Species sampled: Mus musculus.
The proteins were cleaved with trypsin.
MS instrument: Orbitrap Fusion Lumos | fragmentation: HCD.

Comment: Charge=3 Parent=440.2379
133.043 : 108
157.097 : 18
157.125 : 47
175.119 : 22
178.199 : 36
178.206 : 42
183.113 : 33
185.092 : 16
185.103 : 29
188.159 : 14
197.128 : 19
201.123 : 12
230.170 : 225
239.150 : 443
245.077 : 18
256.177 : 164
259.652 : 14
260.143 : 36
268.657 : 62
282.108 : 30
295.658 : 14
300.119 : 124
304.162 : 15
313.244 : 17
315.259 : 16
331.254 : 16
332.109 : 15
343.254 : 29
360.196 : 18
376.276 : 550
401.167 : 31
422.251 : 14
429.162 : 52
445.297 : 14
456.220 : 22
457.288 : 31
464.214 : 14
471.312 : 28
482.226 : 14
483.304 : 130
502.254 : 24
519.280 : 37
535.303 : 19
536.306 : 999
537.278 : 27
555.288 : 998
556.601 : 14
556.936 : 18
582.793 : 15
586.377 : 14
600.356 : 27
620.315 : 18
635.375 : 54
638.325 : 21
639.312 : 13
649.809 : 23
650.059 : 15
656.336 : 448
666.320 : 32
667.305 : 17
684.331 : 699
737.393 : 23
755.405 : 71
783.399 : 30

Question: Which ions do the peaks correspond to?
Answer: 376.276 (y1 +K[TMT6plex]); 536.306 (y2 +C[Carbamidomethyl]); 268.657 (y2 2+); 635.375 (y3 +V); 256.177 (b2 +VR); 555.288 (b5 +PSD); 684.331 (b6 +E); 783.399 (b7 +V); 519.280 (y2-NH3); 260.143 (y2-NH3 2+); 239.150 (b2-NH3); 422.251 (b4-H2O); 537.278 (b5-H2O); 666.320 (b6-H2O); 667.305 (b6-NH3); 656.336 (a6); 755.405 (a7); 157.097 (internal PS-CO); 185.092 (internal PS); 245.077 (internal DE); 282.108 (internal PSD-H2O); 300.119 (internal PSD); 332.109 (internal SDE); 429.162 (internal PSDE); 456.220 (internal RPSD); 133.043 (imm(C(cam))); 230.170 (tag ion)

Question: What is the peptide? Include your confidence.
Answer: VRPSDEVC[Carbamidomethyl]K[TMT6plex] (very strong)